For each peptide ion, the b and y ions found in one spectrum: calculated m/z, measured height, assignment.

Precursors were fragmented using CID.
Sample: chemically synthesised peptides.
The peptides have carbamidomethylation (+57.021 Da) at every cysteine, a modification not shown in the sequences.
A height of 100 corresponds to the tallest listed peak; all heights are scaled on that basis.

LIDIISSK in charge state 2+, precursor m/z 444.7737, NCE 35
227.18	23	b2
321.18	5	y3
342.20	6	b3
434.26	7	y4
455.29	2	b4
547.34	6	y5
568.37	3	b5
662.37	100	y6
775.46	3	y7

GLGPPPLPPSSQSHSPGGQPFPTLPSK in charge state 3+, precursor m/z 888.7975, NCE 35
325.19	1	b4
331.20	3	y3
422.24	2	b5
444.28	1	y4
519.29	1	b6
613.33	3	y12++
632.38	12	b7
642.38	5	y6
656.85	2	y13++
720.37	6	b15++
729.43	1	b8
768.89	1	y15++
826.48	8	b9
968.48	2	y19++
1012.01	5	b21++
1017.01	100	y20++
1073.55	2	y21++
1122.08	36	y22++
1167.60	9	b24++
1170.60	67	y23++
1219.13	6	y24++
1225.66	9	y12
1247.64	5	y25++
1312.69	2	y13

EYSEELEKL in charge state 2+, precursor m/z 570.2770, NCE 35
260.20	41	y2
293.11	5	b2
380.15	1	b3
389.24	21	y3
424.22	10	y7++
502.32	24	y4
504.73	100	b8++
505.76	19	y8++
631.37	22	y5
638.23	2	b5
751.31	3	b6
760.41	10	y6
847.44	21	y7
880.36	18	b7
1008.45	12	b8